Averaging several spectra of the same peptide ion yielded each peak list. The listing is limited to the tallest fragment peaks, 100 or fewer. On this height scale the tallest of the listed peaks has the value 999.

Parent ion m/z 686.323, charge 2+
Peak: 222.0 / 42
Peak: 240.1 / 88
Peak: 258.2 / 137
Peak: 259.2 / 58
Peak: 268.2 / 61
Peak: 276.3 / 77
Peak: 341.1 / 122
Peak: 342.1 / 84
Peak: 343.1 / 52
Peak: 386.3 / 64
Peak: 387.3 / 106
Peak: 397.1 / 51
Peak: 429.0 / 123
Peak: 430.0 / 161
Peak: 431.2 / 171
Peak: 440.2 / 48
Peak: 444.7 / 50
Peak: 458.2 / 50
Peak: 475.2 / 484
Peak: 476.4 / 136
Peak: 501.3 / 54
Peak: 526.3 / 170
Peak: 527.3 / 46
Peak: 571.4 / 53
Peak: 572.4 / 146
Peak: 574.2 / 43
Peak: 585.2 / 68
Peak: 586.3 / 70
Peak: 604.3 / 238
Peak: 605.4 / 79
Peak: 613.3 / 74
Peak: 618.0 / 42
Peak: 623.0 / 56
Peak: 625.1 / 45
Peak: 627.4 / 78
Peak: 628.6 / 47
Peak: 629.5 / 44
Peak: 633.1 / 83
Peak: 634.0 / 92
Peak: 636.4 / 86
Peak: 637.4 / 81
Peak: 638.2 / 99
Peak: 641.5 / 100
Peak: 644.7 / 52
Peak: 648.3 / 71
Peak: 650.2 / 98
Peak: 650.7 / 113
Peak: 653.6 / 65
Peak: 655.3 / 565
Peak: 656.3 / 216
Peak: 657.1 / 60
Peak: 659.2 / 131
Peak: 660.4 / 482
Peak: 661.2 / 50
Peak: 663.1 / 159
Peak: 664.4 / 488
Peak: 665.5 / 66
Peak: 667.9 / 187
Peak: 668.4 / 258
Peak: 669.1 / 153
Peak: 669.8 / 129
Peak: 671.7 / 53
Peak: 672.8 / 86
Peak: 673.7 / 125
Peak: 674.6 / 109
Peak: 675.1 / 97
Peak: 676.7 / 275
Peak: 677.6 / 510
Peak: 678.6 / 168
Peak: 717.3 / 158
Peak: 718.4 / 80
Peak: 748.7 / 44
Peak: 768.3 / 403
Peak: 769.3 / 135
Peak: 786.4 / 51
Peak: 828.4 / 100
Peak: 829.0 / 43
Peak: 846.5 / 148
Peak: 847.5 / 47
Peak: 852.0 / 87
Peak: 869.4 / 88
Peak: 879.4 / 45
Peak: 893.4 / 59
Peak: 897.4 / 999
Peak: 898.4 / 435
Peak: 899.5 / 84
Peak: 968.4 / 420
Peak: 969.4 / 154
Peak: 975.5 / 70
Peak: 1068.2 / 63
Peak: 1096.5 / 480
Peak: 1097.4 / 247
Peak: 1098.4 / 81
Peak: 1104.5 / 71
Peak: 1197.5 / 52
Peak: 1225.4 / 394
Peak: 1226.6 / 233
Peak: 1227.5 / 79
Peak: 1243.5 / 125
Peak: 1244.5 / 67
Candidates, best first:
  Q(-17.03)REEEIEAQEK - confident, 99%
Modifications: cyclisation to pyroglutamate on Q1; Chemical formula: C56H90N16O24; Matched intensity: 53%; Backbone bonds with an ion: 9 of 10; Source protein: DnaJ homolog subfamily C member 8 (Dnajc8, Q642C0); Location: 191-201; Species: Rattus norvegicus; Order not shown by the fragments: Q1-R2
Assigned peaks:
475.2 → y4
604.3 → y5
717.3 → y6
846.5 → y7
975.5 → y8
1104.5 → y9
268.2 → b2
397.1 → b3
526.3 → b4
655.3 → b5
768.3 → b6
897.4 → b7
968.4 → b8
1096.5 → b9
1225.4 → b10
458.2 → y4-NH3
586.3 → y5-H2O
828.4 → y7-H2O
638.2 → b5-NH3
879.4 → b7-H2O
240.1 → a2
869.4 → a7
1197.5 → a10
677.6 → precursor-H2O++
476.4 → y4 isotope
527.3 → b4 isotope
605.4 → y5 isotope
656.3 → b5 isotope
718.4 → y6 isotope
769.3 → b6 isotope
847.5 → y7 isotope
898.4 → b7 isotope
969.4 → b8 isotope
1097.4 → b9 isotope
1226.6 → b10 isotope

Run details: The sample was prepared from Rattus norvegicus. The method of fragmentation was CID. Expect fragment mass errors of up to 0.5 m/z.